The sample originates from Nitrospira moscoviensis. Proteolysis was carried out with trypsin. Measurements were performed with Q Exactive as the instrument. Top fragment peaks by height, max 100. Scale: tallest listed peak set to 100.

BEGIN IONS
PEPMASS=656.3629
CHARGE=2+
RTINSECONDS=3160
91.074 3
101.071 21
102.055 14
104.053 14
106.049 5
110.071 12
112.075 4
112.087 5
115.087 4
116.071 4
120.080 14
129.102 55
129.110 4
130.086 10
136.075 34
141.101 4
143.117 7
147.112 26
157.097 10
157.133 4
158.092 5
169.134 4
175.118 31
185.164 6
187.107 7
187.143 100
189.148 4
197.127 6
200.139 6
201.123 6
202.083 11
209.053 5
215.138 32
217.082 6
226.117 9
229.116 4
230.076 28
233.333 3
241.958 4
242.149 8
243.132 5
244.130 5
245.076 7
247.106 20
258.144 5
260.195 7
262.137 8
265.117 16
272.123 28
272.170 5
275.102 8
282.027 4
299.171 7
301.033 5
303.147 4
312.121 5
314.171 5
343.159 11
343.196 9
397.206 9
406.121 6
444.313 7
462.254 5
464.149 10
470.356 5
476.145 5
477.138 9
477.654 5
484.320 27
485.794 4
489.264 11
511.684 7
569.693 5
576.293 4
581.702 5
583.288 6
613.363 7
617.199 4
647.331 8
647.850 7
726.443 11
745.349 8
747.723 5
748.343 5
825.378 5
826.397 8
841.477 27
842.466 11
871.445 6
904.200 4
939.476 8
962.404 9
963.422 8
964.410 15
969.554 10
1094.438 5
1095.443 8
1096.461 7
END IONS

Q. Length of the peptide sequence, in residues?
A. 11 residues in total.

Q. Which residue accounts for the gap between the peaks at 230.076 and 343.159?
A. For a gap of 113.083, the match is leucine or isoleucine (L/I), with residue mass 113.084.

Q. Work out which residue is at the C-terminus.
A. Arginine (R).

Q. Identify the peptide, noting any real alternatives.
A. NDLKDLEPLVR, confident

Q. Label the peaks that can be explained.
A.
immonium E 102.055
immonium R-NH3 112.087
y1-NH3 158.092
y1 175.118
a2 202.083
b2 230.076
b3 343.159
y4 484.320
y5 613.363
precursor-NH3^2+ 647.850
y6 726.443
y7 841.477
y8 969.554

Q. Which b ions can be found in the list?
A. b2 and b3.

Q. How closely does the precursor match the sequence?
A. The calculated m/z equals 656.3670; accordingly, the error equals -6.2 ppm.

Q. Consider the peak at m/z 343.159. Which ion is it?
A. You are looking at b3 at m/z 343.159, which corresponds to the first 3 residues (NDL), charge 1+.

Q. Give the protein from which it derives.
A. Spore protein YkvP/CgeB glycosyl transferase-like domain-containing protein (NITMOv2_3517, A0A0K2GGE9), residues 311 to 321.